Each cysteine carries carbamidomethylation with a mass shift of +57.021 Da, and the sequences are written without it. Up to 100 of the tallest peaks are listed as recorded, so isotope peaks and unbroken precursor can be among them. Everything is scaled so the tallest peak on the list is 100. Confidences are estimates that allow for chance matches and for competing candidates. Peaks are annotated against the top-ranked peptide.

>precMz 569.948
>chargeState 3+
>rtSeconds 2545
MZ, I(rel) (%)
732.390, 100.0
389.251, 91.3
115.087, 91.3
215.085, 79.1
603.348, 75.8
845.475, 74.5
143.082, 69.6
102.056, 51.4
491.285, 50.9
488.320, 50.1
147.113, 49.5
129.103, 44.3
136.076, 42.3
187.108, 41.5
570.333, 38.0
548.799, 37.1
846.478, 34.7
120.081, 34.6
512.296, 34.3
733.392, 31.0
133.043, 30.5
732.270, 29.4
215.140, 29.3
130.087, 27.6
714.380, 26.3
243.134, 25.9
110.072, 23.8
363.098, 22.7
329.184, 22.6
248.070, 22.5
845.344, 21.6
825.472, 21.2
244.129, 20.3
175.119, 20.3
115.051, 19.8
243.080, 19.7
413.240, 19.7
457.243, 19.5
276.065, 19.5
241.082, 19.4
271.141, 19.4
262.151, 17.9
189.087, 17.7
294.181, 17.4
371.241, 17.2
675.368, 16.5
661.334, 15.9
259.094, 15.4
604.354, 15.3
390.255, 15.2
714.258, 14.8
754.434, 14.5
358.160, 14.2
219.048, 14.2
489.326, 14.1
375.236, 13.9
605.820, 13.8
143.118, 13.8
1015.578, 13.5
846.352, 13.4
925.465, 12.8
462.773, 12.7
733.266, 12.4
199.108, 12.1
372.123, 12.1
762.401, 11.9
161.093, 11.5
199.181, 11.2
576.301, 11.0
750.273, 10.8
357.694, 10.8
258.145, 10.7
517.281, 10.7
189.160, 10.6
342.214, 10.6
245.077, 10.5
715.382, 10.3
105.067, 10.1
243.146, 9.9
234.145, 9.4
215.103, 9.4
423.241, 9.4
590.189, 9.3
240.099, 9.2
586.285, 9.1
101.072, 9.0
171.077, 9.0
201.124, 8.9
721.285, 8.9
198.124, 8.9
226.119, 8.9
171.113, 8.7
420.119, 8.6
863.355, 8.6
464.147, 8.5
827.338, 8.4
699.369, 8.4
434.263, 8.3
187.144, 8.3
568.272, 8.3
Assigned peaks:
102.056,imm E
115.087,a(2)
129.103,y(1)-H2O
130.087,y(1)-NH3
133.043,imm C(cam)
143.082,b(2)
147.113,y(1)
226.119,b(3)-H2O
244.129,b(3)
258.145,int SGI
357.694,y(5)-H2O++
358.160,int IED
363.098,int SCD
371.241,y(2)-H2O
389.251,y(2)
390.255,y(2) 13C
413.240,int GIIE
420.119,int CDSG
423.241,y(6)++
457.243,int DVK(gg)
464.147,int TSCD
488.320,y(3)
489.326,y(3) 13C
586.285,int EDVK(gg)
603.348,y(4)
604.354,y(4) 13C
714.380,y(5)-H2O
715.382,y(5)-H2O 13C
732.270,b(8)-H2O
732.390,y(5)
733.392,y(5) 13C
750.273,b(8)
845.344,b(9)-H2O
845.475,y(6)
846.352,b(9)-H2O 13C
846.478,y(6) 13C
863.355,b(9)
1015.578,y(8)
Match: AATSCDSGIIEDVK(gg)K
Confidence: confident
Intensity explained: 52%
Protein: Isoform 3 of Transmembrane protein 131-like (TMEM131L, A2VDJ0-3)
Residues: 354-368
Species: Homo sapiens
Measured neutral mass: 1706.822 Da

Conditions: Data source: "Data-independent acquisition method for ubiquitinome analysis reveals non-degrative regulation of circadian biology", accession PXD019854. Material from Homo sapiens was analysed. Recorded for this sample: strain: U2OS; material: cells; treatment: MG132 (proteasome inhibitor); dose: 10 µM; time: 4 h; medium: DMEM with 10% fetal bovine serum; extract: diGly (K-ε-GG) antibody enrichment; fraction: pool P2. The proteins underwent trypsin digestion. MS instrument: Q Exactive | fragmentation: HCD.